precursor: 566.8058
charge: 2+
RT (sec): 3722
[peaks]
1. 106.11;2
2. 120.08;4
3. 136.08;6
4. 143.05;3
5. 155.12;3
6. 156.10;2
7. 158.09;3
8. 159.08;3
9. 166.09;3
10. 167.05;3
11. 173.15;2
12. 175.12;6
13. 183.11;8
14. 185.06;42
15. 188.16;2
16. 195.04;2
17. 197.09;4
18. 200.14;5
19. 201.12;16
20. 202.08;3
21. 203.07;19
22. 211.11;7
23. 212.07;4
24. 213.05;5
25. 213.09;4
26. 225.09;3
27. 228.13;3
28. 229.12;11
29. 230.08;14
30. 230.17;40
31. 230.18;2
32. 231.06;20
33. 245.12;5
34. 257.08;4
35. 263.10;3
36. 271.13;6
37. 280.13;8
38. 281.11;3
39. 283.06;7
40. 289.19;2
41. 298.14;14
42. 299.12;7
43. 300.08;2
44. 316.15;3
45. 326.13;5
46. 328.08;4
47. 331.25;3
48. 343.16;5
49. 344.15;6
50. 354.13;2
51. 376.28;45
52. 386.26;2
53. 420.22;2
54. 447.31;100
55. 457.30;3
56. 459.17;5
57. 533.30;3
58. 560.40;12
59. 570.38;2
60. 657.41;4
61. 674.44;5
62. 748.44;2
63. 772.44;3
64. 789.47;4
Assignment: DDIDNIAK[+229.1629]
Confidence: very high, 99%
Formula: C45[13C]4H82N11[15N]O18; Precursor mass error: -0.4 ppm; Backbone bonds with an ion: 6 of 7; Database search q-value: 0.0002; From protein: Chromatin-remodeling complex ATPase chain Iswi (Iswi, Q24368); Observed mass: 1131.597 Da; Order not shown by the fragments: none
Fragment matches:
internal-NI-CO	200.14
internal-DI-CO	201.12
internal-DN-CO	202.08
a(2)	203.07
b(2)-H2O	213.05
internal-NI	228.13
internal-DI	229.12
internal-DN	230.08
cleaved tag	230.17
b(2)	231.06
a(3)	316.15
b(3)-H2O	326.13
internal-IDN	343.16
b(3)	344.15
y(1)	376.28
y(2)	447.31
b(4)	459.17
y(3)	560.40
y(4)-NH3	657.41
y(4)	674.44
y(5)-NH3	772.44
y(5)	789.47

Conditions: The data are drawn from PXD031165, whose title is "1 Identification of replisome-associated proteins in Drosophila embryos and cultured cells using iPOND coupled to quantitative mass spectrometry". The biological source of the sample is Drosophila melanogaster. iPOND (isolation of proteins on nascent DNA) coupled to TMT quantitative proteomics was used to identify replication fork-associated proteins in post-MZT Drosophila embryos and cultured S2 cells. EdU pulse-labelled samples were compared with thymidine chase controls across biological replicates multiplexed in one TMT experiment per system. Proteolysis: trypsin. Method used for fragmentation: HCD.